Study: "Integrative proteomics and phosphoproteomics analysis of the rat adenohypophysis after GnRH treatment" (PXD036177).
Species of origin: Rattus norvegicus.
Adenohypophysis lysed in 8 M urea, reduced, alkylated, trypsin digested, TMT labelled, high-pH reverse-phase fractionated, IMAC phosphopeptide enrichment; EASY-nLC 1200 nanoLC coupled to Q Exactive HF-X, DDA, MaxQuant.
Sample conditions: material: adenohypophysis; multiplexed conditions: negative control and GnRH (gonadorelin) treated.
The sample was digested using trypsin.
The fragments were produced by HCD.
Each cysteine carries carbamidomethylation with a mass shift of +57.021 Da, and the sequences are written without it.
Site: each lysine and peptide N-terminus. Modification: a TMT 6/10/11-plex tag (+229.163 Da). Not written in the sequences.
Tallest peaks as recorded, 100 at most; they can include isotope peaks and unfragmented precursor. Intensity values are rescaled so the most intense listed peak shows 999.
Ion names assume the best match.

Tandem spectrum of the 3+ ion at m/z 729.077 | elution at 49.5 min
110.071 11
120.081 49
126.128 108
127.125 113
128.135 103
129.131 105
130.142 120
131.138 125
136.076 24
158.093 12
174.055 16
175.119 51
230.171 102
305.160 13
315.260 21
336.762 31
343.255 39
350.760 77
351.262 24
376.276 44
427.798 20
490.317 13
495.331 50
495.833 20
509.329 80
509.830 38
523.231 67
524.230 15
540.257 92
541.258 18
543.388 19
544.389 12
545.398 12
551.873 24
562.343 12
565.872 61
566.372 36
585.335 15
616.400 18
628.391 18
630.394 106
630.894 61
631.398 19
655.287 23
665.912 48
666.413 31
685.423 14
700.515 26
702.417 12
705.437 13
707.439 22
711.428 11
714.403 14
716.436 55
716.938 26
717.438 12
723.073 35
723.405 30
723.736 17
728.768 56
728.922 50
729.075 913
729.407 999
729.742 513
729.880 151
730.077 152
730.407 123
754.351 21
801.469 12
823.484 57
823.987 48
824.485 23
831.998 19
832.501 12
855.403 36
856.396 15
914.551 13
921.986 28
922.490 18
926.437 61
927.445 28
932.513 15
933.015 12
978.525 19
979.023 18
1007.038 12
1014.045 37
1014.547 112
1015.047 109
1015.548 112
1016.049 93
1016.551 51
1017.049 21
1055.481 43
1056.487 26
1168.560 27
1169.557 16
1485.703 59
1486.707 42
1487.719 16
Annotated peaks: 175.12 (y1), 540.26 (y3), 655.29 (y4), 754.35 (y5), 855.40 (y6), 926.44 (y7), 1055.48 (y8), 1168.56 (y9), 1485.70 (y12), 921.99 (y13(2+)), 343.26 (b1), 700.52 (b2), 350.76 (b2(2+)), 427.80 (b4(2+)), 509.33 (b5(2+)), 565.87 (b6(2+)), 630.39 (b7(2+)), 665.91 (b8(2+)), 716.44 (b9(2+)), 823.48 (b11(2+)), 932.51 (b12(2+)), 158.09 (y1-17), 305.16 (y2-17), 523.23 (y3-17), 315.26 (a1), 723.07 (precursor-18(3+)), 729.08 (precursor(3+)), 120.08 (immonium F), 136.08 (immonium Y), 230.17 (cleaved tag), 126.13 (tag reporter), 127.13 (tag reporter), 128.14 (tag reporter), 129.13 (tag reporter), 130.14 (tag reporter), 131.14 (tag reporter), 351.26 (b2(2+) iso1), 509.83 (b5(2+) iso1), 524.23 (y3-17 iso1), 541.26 (y3 iso1), 566.37 (b6(2+) iso1), 630.89 (b7(2+) iso1), 631.40 (b7(2+) iso2), 666.41 (b8(2+) iso1), 716.94 (b9(2+) iso1), 717.44 (b9(2+) iso2), 723.41 (precursor-18(3+) iso1), 723.74 (precursor-18(3+) iso2), 729.41 (precursor(3+) iso1), 729.74 (precursor(3+) iso2), 730.08 (precursor(3+) iso3), 823.99 (b11(2+) iso1), 824.49 (b11(2+) iso2), 922.49 (y13(2+) iso1), 927.45 (y7 iso1), 933.02 (b12(2+) iso1), 1056.49 (y8 iso1), 1169.56 (y9 iso1), 1486.71 (y12 iso1), 1487.72 (y12 iso2)
Peptide call: LKPGYLEATVDW[Dioxidation]FR
Estimated probability: 90%
PTMs: dioxidation on W12 | Elemental formula: C97[13C]8H159N21[15N]2O27 | Cleavages seen: 12 of 13 | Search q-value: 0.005 | Protein: inorganic diphosphatase (Ppa1, Q499R7) | Protein positions: 220-233 | Stretches of unproven order: P3-G4